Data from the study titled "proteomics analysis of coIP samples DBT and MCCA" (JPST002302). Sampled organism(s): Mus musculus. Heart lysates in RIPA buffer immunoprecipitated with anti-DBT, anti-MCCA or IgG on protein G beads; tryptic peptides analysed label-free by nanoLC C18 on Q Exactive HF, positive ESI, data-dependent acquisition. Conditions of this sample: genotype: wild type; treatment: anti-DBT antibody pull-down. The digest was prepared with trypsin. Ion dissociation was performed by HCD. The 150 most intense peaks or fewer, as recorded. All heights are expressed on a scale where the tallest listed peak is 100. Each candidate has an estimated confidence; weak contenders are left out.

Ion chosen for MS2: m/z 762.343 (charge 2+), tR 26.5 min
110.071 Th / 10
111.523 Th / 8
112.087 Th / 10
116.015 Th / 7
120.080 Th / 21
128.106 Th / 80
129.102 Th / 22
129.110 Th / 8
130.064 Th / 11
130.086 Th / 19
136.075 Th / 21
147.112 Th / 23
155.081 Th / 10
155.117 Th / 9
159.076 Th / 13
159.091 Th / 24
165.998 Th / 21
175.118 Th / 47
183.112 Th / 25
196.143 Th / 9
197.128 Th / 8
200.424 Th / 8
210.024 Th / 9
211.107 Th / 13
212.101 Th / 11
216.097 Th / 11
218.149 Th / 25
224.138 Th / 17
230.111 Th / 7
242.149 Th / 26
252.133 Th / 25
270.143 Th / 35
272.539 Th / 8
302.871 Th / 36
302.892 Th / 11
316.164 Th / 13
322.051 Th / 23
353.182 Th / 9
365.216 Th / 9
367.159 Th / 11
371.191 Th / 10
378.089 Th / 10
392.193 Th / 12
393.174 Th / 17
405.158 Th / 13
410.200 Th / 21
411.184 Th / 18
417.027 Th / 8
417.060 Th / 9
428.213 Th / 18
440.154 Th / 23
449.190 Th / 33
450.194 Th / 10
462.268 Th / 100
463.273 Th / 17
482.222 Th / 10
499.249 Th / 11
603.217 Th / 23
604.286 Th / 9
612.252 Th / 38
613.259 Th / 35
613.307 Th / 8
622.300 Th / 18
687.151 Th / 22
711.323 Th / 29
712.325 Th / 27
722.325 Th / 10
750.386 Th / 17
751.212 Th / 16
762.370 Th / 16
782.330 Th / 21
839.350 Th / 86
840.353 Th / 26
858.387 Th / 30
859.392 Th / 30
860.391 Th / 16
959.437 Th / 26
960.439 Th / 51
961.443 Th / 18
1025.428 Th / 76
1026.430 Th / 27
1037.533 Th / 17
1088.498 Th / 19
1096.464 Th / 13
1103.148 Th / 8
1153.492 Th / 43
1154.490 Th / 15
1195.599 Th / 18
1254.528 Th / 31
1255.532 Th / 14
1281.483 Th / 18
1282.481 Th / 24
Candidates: {"[+42.0106]-LNTGAWGC[+57.0215]C[+57.0215]PFAK": "probable"}
Calculated mass: 1522.6697 Da; Share of listed intensity explained: 50%; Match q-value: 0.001; Protein match: Progranulin (Grn, P28798); Taxon: Mus musculus; Stretches of unproven order: L1-N2
Peak annotations:
- y1, 147.112
- y2, 218.149
- y3, 365.216
- y4, 462.268
- y5, 622.300
- y6, 782.330
- y7, 839.350
- y8, 1025.428
- y9, 1096.464
- y10, 1153.492
- y11, 1254.528
- b2, 270.143
- b3, 371.191
- b4, 428.213
- b5, 499.249
- y1-H2O, 129.102
- y1-NH3, 130.086
- b2-H2O, 252.133
- b3-H2O, 353.182
- b4-H2O, 410.200
- b4-NH3, 411.184
- b5-NH3, 482.222
- a1, 128.106
- a2, 242.149
- TG internal, 159.076
- TGA-H2O internal, 212.101
- NT internal, 216.097
- TGA internal, 230.111
- PFA internal, 316.164
- GC[+57.0215]C[+57.0215] internal, 378.089
- C[+57.0215]PF internal, 405.158
- imm. F, 120.080
- imm. W, 159.091
- a1 13C, 129.110
- y4 13C, 463.273
- y7 13C, 840.353
- y8 13C, 1026.430
- y10 13C, 1154.490
- y11 13C, 1255.532